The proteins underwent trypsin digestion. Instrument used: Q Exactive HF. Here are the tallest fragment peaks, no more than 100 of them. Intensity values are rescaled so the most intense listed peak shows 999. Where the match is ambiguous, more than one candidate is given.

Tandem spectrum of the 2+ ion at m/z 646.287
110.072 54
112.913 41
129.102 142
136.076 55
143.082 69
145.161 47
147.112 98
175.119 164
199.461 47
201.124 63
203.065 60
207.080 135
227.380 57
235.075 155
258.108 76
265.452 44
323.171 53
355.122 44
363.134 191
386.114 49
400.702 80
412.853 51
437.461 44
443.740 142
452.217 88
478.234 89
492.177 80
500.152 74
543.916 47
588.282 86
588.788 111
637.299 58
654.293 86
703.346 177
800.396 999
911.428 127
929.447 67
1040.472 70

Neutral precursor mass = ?
The calculation (m/z − 1.00728) × 2 returns 1290.559 Da.

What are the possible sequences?
M(+15.99)SQEPPQEMAK, 0.99

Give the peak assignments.
y1 at 147.11, y4 at 478.23, y6 at 703.35, y7 at 800.40, y7++ at 400.70, y8 at 929.45, b2 at 235.08, b3 at 363.13, b4 at 492.18, y1-H2O at 129.10, y2-NH3 at 201.12, y5-H2O at 588.28, y8-H2O at 911.43, y9-NH3 at 1040.47, a2 at 207.08, int(QE) at 258.11, int(PPQ) at 323.17, int(QEPP) at 452.22, int(PPQEMA) at 654.29

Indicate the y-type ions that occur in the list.
y1, y4, y6, y7 and y8.